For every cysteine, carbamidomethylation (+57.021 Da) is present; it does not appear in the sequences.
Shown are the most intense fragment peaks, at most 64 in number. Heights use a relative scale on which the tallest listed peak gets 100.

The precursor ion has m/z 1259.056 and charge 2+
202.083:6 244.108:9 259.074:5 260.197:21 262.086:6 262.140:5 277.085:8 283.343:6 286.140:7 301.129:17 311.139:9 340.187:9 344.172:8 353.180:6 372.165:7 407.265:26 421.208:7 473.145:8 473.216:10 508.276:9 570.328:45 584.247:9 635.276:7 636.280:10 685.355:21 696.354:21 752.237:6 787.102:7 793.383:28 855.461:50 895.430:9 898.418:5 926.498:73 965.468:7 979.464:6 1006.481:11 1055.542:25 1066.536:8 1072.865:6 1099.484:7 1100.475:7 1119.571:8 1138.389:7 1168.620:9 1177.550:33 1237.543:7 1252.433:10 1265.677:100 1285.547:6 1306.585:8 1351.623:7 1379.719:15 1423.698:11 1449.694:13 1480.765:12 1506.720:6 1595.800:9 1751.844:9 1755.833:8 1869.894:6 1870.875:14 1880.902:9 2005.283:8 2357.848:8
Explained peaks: 244.108: b2; 259.074: int. EM[+15.9949]-H2O; 260.197: y2; 262.086: int. M[+15.9949]N; 277.085: int. EM[+15.9949]; 286.140: int. GLD; 301.129: b3; 311.139: int. YF; 340.187: int. PLE; 344.172: a4; 372.165: b4; 407.265: y3; 570.328: y4; 584.247: b6-CH4SO; 685.355: y5; 855.461: y7; 926.498: y8; 1055.542: y9; 1100.475: y19-NH3 2+; 1138.389: b10; 1168.620: y10; 1252.433: b11; 1265.677: y11; 1379.719: y12; 1480.765: y13; 1595.800: y14; 1755.833: y15
Putative peptide: GWGAEM[+15.9949]NCDTNPLEAGLDYFIK
Certainty: very high, 99%
Modifications: oxidation on M6
Calculated mass: 2516.0988 Da
Share of listed intensity explained: 60%
Backbone bonds with an ion: 16 of 21
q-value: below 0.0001
Species: Dicentrarchus labrax
Precursor neutral mass: 2516.097 Da

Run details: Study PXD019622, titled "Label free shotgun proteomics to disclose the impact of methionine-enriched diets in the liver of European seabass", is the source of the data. The origin of the sample is Dicentrarchus labrax. Sample conditions: material: liver; time: 85 days of feeding. Proteolytic enzyme: trypsin. Instrument: Q Exactive.